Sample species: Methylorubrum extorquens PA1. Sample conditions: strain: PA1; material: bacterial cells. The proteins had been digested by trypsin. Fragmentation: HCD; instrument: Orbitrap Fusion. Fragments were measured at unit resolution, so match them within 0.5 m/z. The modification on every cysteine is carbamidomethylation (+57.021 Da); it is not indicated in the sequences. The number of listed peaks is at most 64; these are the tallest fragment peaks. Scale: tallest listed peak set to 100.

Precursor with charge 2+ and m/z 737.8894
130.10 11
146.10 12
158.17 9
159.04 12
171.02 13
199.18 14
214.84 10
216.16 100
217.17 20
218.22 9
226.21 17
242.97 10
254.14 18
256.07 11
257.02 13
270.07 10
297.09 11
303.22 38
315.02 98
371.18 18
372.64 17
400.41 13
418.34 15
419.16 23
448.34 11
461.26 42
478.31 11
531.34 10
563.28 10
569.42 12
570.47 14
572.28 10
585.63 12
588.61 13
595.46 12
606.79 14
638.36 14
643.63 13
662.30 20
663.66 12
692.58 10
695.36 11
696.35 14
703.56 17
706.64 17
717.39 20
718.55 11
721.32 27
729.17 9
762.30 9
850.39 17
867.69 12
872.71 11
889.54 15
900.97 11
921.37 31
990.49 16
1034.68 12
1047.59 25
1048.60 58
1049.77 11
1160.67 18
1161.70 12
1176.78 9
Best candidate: TNVIGTQVMLDGAR
Confidence in the match: 99%
Modified residues: none
Calculated mass: 1473.7610 Da
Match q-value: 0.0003
Neutral mass: 1473.764 Da
Residues the ladder does not order: T1-N2, Q7-V8, G12-R14
Ion assignments: y(3) = 303.22; y(4) = 418.34; y(5) = 531.34; y(6) = 662.30; y(8) = 889.54; y(9) = 990.49; y(10) = 1047.59; y(11) = 1160.67; b(2) = 216.16; y(1)-NH3 = 158.17; b(2)-NH3 = 199.18; b(6)-NH3 = 569.42; b(7)-H2O = 696.35; a(4) = 400.41; p-H2O^2 = 729.17; y(11) 13C = 1161.70